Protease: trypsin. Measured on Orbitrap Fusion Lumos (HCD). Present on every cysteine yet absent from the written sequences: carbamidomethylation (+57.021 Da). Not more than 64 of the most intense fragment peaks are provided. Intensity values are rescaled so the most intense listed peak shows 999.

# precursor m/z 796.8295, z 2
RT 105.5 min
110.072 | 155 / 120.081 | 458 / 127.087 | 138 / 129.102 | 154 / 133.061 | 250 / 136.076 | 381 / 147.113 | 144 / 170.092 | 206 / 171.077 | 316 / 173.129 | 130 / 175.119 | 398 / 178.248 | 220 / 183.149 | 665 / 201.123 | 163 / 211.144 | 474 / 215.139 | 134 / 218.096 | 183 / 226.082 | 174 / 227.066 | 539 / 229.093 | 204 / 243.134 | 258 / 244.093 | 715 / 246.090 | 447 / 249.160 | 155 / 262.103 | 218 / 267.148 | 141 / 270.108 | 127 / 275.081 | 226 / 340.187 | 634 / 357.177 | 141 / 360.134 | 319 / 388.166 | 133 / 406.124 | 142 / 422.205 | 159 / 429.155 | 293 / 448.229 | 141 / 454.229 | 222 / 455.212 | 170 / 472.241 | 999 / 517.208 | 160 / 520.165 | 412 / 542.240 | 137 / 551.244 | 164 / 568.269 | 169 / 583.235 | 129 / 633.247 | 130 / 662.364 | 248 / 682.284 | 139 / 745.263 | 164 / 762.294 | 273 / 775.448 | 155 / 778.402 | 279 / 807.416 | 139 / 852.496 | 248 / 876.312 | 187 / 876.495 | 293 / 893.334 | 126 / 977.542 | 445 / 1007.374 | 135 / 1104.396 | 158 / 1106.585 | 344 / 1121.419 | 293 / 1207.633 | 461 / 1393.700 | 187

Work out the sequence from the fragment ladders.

Converting the precursor at m/z 796.8295 (2+) to neutral mass gives 1591.644 Da.

Start at 19.018 (water plus a proton) and follow the y series from the C-terminus:
y1 133.061: +114.043 = N
y2 262.103: +129.042 = E
y4 472.241: +210.138 = a mass that would fit L/I + P
How far from the last y ion to MH+? 1120.41 = an unresolved gap

Starting from a proton (1.007), the b series reads from the N-terminus:
b2 246.090: +245.083 = a mass that would fit M + N
b3 360.134: +114.044 = N
b4 520.165: +160.031 = C(+57.02)
b5 633.247: +113.082 = L/I
b6 762.294: +129.047 = E
b7 893.334: +131.040 = M
b? 1007.374: +114.040 = tentatively N, or G + G
b? 1121.419: +114.045 = N

Sequence with mass gaps: [gap 245.083]NCLEM[gap 114.040]N[gap 210.138]EN. L stands for leucine or isoleucine, which have the same mass.

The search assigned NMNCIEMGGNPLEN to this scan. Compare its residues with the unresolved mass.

245.083: NM, 245.083 by calculation
114.040: GG, 114.043 by calculation
210.138: PL, 210.137 by calculation
Whole peptide: calculated 1591.643 Da, measured 1591.644.

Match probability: 99%
Fragment matches:
y1: 133.06
y2: 262.10
y4: 472.24
b2: 246.09
b3: 360.13
b4: 520.17
b5: 633.25
b6: 762.29
b7: 893.33
b9: 1007.37
b10: 1121.42
y2-18: 244.09
y3-18: 357.18
y4-18: 454.23
y4-17: 455.21
y5-18: 568.27
b6-17: 745.26
b7-17: 876.31
b10-17: 1104.40
a2: 218.10
internal-GGN: 229.09
internal-PLE: 340.19
internal-NCI: 388.17
internal-MNC: 406.12
internal-NCIE: 517.21